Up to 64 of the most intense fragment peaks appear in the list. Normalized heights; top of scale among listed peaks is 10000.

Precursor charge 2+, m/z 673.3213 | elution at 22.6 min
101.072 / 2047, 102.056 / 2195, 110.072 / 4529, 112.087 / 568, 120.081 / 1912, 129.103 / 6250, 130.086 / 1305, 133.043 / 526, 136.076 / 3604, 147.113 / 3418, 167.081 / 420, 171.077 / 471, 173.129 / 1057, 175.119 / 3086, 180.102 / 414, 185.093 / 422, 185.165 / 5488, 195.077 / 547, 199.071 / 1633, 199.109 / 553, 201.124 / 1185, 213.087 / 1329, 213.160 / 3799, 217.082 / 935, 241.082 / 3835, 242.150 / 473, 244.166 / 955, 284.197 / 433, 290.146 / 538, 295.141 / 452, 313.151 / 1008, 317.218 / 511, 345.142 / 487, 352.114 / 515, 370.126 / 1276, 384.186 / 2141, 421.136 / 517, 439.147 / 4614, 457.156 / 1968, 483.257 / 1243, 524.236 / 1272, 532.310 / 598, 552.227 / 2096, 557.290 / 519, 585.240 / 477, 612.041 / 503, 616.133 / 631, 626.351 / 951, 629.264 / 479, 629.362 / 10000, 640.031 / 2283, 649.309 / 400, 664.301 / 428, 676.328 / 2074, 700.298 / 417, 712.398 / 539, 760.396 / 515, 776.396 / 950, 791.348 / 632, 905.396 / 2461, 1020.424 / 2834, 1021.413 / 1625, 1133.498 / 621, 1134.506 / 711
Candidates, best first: {"(-17.03)-QEESLM(+15.99)PSQAVK": "99%"}
Mods: cyclisation to pyroglutamate on the N-terminus and oxidation on M6; Formula: C56H92N14O22S; Share of listed intensity explained: 47%; Bonds covered: 8 of 11
Identified fragments:
101.072 / 2047 imm. Q, 102.056 / 2195 imm. E, 110.072 / 4529 unassigned, 112.087 / 568 unassigned, 120.081 / 1912 unassigned, 129.103 / 6250 y1-H2O, 130.086 / 1305 y1-NH3, 133.043 / 526 unassigned, 136.076 / 3604 unassigned, 147.113 / 3418 y1, 167.081 / 420 unassigned, 171.077 / 471 unassigned, 173.129 / 1057 unassigned, 175.119 / 3086 unassigned, 180.102 / 414 unassigned, 185.093 / 422 unassigned, 185.165 / 5488 unassigned, 195.077 / 547 unassigned, 199.071 / 1633 unassigned, 199.109 / 553 unassigned, 201.124 / 1185 unassigned, 213.087 / 1329 a2, 213.160 / 3799 unassigned, 217.082 / 935 unassigned, 241.082 / 3835 b2, 242.150 / 473 unassigned, 244.166 / 955 unassigned, 284.197 / 433 unassigned, 290.146 / 538 unassigned, 295.141 / 452 PSQ-H2O internal, 313.151 / 1008 PSQ internal, 317.218 / 511 y3, 345.142 / 487 unassigned, 352.114 / 515 b3-H2O, 370.126 / 1276 b3, 384.186 / 2141 PSQA internal, 421.136 / 517 unassigned, 439.147 / 4614 b4-H2O, 457.156 / 1968 b4, 483.257 / 1243 PSQAV internal, 524.236 / 1272 unassigned, 532.310 / 598 y5, 552.227 / 2096 b5-H2O, 557.290 / 519 unassigned, 585.240 / 477 unassigned, 612.041 / 503 unassigned, 616.133 / 631 unassigned, 626.351 / 951 unassigned, 629.264 / 479 unassigned, 629.362 / 10000 y6, 640.031 / 2283 unassigned, 649.309 / 400 unassigned, 664.301 / 428 unassigned, 676.328 / 2074 unassigned, 700.298 / 417 unassigned, 712.398 / 539 y7-CH4SO, 760.396 / 515 unassigned, 776.396 / 950 y7, 791.348 / 632 unassigned, 905.396 / 2461 unassigned, 1020.424 / 2834 unassigned, 1021.413 / 1625 unassigned, 1133.498 / 621 unassigned, 1134.506 / 711 unassigned

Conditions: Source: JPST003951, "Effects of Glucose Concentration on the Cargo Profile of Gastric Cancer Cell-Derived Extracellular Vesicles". The sample was sourced from Mus musculus. Conditions of this sample: strain: GAN-KP gastric cancer cells; material: extracellular vesicles from conditioned medium. The proteins had been digested by trypsin. The experiment used Q Exactive as its mass spectrometer.